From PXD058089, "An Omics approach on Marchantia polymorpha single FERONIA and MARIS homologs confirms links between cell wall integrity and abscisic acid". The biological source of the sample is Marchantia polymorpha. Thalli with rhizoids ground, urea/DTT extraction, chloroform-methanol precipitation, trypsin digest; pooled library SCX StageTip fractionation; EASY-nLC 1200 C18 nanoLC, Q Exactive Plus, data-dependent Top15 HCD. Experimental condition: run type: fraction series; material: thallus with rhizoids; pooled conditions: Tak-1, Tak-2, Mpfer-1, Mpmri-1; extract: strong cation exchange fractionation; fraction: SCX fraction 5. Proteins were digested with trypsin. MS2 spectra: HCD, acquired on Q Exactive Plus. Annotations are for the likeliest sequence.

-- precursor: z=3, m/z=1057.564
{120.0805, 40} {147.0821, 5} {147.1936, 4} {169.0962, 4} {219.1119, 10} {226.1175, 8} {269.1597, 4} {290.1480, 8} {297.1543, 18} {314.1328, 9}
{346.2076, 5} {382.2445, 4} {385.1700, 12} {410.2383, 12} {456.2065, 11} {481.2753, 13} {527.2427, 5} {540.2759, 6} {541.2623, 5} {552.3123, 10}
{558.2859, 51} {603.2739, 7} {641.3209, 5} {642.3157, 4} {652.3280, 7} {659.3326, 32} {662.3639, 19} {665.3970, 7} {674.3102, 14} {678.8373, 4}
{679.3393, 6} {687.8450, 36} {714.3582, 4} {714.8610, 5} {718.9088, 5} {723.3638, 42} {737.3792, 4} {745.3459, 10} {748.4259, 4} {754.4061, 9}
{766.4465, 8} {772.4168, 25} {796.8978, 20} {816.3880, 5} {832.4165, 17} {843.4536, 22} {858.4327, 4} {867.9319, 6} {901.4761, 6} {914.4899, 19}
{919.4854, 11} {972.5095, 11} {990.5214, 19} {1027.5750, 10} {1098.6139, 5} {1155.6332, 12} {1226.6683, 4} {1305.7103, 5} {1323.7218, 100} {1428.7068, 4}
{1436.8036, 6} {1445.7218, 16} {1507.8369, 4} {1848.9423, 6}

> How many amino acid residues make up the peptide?
Length: 33 residues.

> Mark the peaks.
Imm-F 120.08
int(AP) 169.10
int(FA) 219.11
int(PAG) 226.12
int(AAF) 290.15
int(PAGA) 297.15
int(PTD) 314.13
y3 346.21
int(APTD) 385.17
int(PAGAL) 410.24
int(PTDAA) 456.21
int(PAGALA) 481.28
b6-H2O 540.28
b6-NH3 541.26
b6 558.29
int(PTDAAF) 603.27
b7-H2O 641.32
b7 659.33
y14^2 662.36
y15^2 718.91
b8-H2O 754.41
b8 772.42
y8 843.45
b9-H2O 901.48
y9 914.49
b9 919.49
b10-H2O 972.51
b10 990.52
y10 1027.58
y11 1098.61
y12 1155.63
y13 1226.67
y14-H2O 1305.71
y14 1323.72
b15-NH3 1428.71
y15 1436.80
b15 1445.72
y16 1507.84

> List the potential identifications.
- QTGTGITIFAPTDAAFAALPAGALAALTPDQAK	very strong

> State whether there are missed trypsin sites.
There are none.